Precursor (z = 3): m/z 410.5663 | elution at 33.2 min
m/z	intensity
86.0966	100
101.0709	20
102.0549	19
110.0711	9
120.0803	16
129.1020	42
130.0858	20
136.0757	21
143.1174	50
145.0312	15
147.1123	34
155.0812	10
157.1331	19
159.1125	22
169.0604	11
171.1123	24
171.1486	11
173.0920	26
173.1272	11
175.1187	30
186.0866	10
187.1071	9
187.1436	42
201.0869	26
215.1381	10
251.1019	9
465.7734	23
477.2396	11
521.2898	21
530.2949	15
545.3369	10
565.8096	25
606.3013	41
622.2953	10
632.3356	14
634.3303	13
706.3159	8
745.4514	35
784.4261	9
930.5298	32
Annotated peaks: 86.0966 [imm L/I], 101.0709 [imm Q], 102.0549 [imm E], 129.1020 [y1-H2O+], 130.0858 [y1-NH3+], 143.1174 [a2+], 147.1123 [y1+], 171.1123 [b2+], 173.0920 [int. AE-CO], 186.0866 [int. GQ], 201.0869 [int. AE], 465.7734 [y8++], 521.2898 [y9-H2O++], 530.2949 [y9++], 545.3369 [y4+], 565.8096 [y10++], 745.4514 [y6+], 930.5298 [y8+]
Assignment: VAEGQTVRLEK
Conf.: 99%
PTMs: none | Calculated mass: 1228.6776 Da | Share of listed intensity explained: 60% | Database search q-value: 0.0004 | Observed mass: 1228.677 Da | Order taken from the database: G4-Q5, T6-V7, R8-E10

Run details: Seawater sequentially filtered (10, 3, 0.2 µm); 0.2 µm filter proteins extracted, TCA precipitated, SDS-PAGE separated into 20 gel slices, in-gel trypsin digestion; label-free LC-MS/MS on Q Exactive. Sample conditions: organism: bacterioplankton community (unclassified bacteria); material: seawater, 0.2-3 µm filter fraction (free-living bacteria); setting: coastal North Sea, 1 m depth, spring phytoplankton bloom; time: sampling day 7; time of day: 9 pm (late); fraction: gel slice 19. Digestion was done with trypsin. How were the spectra acquired? On Q Exactive, using HCD.